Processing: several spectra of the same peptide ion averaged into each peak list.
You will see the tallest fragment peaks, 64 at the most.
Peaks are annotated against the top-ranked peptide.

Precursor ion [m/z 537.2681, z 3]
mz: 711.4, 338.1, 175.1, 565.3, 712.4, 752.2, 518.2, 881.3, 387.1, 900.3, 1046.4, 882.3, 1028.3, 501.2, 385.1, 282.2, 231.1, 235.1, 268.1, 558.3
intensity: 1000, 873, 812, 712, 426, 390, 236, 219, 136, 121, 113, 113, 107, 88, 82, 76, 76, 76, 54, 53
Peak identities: {"y5": 711.4, "y2": 338.1, "y1": 175.1, "y5 iso1": 712.4, "b6": 752.2, "b4-H2O": 518.2, "b7-H2O": 881.3, "b8": 1046.4, "b7-H2O iso1": 882.3, "b8-H2O": 1028.3}
Top hit: EKYDTDFFILYR (prob. 99%)
Molecular formula: C77H108N16O22 | Calculated mass: 1608.7824 Da | Share of listed intensity explained: 74%

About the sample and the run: Sample source (organism): Zea mays. Fragmented using HCD. MS2 resolution: low (0.5 m/z tolerance).